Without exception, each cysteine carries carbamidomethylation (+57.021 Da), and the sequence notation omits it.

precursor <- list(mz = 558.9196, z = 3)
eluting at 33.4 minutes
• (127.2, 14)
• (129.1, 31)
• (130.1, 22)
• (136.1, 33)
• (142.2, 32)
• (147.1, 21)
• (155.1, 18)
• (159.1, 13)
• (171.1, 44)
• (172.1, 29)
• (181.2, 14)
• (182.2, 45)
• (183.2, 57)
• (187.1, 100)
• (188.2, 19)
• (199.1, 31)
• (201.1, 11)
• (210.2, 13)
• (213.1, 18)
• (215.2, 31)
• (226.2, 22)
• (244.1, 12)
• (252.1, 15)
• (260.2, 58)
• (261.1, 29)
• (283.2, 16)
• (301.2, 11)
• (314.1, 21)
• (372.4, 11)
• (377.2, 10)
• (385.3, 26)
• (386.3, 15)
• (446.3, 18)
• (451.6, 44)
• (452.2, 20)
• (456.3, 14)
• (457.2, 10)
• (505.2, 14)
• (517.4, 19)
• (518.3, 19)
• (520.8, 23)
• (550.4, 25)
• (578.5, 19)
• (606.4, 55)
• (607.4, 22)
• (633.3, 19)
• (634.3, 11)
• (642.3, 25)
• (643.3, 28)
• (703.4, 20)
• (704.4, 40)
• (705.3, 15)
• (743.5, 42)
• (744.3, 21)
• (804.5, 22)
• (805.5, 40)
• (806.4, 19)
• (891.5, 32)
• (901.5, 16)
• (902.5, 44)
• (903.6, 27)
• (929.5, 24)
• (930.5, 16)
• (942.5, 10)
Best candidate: GGGEYGPQWHTQAMR
Probability: 99%
Modifications: none
Molecular formula: C72H103N23O22S
Precursor mass error: +0.1 ppm
Backbone bonds with an ion: 5 of 14
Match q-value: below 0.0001
Organism: Mycolicibacterium smegmatis
Measured neutral mass: 1673.737 Da
Marked peaks:
Imm-Y	136.1
Imm-W	159.1
b4-H2O	283.2
b4	301.2
y6++	372.4
y3	377.2
b5-H2O	446.3
y4	505.2
y5 or y10++	606.4
y6	743.5
y6 13C	744.3
y7	929.5
y7 13C	930.5

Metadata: organism=Mycolicibacterium smegmatis. Conditions of this sample: material: whole cells; medium: Middlebrook 7H9; time: mid-exponential phase (OD600 0.8); genotype: wild type. Protease for the digest: trypsin. Instrument | Orbitrap Fusion. Fragments were measured at unit resolution, so match them within 0.5 m/z.